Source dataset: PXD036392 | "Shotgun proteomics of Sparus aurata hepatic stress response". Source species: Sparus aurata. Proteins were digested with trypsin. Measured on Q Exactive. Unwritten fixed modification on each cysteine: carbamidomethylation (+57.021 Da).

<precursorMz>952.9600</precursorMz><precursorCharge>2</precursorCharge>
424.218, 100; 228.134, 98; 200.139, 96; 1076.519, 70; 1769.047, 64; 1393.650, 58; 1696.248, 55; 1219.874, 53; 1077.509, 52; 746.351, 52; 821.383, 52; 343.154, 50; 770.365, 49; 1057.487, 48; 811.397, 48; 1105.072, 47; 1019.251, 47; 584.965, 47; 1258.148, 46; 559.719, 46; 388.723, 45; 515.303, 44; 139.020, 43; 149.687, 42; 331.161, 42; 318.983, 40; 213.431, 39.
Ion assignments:
b5-NH3: 424.22
b2: 228.13
a2: 200.14
y10: 1076.52
y13: 1393.65
y7: 821.38
b9-H2O: 811.40
y3: 331.16
Candidates, best first: {"QVVGGASETPASPQHQPQS": 0.90}
PTMs: none | Formula: C79H125N25O30 | Intensity explained: 38% | Cleavages seen: 5 of 18 | From protein: Reticulophagy regulator family member 2 (retreg2, A0A671WFX6) | Order not shown by the fragments: Q1-V2, V3-A6, S7-T9, P10-S12, P13-Q16, P17-S19